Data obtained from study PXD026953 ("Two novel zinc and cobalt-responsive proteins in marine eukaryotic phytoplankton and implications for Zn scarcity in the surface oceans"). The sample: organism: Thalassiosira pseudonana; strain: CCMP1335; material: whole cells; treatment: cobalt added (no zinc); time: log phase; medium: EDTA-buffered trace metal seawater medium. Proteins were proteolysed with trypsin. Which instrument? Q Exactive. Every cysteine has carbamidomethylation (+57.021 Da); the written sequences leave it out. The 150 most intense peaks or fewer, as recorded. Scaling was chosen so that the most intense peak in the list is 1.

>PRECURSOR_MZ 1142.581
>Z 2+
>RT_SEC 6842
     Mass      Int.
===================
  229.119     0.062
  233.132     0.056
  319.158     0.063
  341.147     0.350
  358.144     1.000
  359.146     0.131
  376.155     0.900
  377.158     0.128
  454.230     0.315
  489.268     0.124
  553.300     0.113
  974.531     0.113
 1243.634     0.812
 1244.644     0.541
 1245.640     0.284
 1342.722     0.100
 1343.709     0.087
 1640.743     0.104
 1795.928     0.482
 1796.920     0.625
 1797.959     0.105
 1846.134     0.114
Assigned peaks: 229.119 is b2; 319.158 is y3; 341.147 is int(PAGD); 358.144 is b3-H2O; 359.146 is b3-H2O M+1; 376.155 is b3; 377.158 is b3 M+1; 454.230 is int(PAGDI); 489.268 is y5; 553.300 is int(PAGDIV); 974.531 is y9; 1243.634 is y12; 1244.644 is y12 M+1; 1245.640 is y12 M+2; 1342.722 is y13; 1795.928 is b17; 1796.920 is b17 M+1
Proposed peptide: EVM[Oxidation]IPAGDIVPGDVCLLGLGDK [0.90]
Mods: oxidation on M3; Chemical formula: C99H166N24O33S2; Backbone bonds with an ion: 7 of 21; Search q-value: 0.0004; Precursor neutral mass: 2283.147 Da; Residues whose order the peaks leave open: E1-V2, I4-I9, P11-D13, V14-L17, G18-L19, G20-K22